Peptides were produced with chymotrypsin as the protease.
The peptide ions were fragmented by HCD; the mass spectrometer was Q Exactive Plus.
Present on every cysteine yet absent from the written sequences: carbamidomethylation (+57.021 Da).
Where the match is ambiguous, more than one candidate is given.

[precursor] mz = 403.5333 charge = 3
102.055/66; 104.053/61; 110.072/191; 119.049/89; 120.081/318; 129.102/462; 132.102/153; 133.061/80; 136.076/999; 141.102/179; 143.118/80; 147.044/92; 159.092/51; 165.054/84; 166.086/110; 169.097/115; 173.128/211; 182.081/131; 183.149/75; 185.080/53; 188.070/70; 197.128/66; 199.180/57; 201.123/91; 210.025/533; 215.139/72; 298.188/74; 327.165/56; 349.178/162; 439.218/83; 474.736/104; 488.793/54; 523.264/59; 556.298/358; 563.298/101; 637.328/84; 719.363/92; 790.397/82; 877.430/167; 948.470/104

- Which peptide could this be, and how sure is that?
  YPASAYPRHF, very high

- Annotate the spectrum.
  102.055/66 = ?; 104.053/61 = ?; 110.072/191 = H immonium; 119.049/89 = ?; 120.081/318 = F immonium; 129.102/462 = ?; 132.102/153 = ?; 133.061/80 = ?; 136.076/999 = Y immonium; 141.102/179 = internal-PA-CO; 143.118/80 = ?; 147.044/92 = ?; 159.092/51 = ?; 165.054/84 = ?; 166.086/110 = y1; 169.097/115 = internal-PA; 173.128/211 = ?; 182.081/131 = ?; 183.149/75 = ?; 185.080/53 = ?; 188.070/70 = ?; 197.128/66 = ?; 199.180/57 = ?; 201.123/91 = ?; 210.025/533 = ?; 215.139/72 = ?; 298.188/74 = ?; 327.165/56 = internal-PASA; 349.178/162 = y9(3+); 439.218/83 = y7(2+); 474.736/104 = y8(2+); 488.793/54 = ?; 523.264/59 = y9(2+); 556.298/358 = y4; 563.298/101 = ?; 637.328/84 = ?; 719.363/92 = y5; 790.397/82 = y6; 877.430/167 = y7; 948.470/104 = y8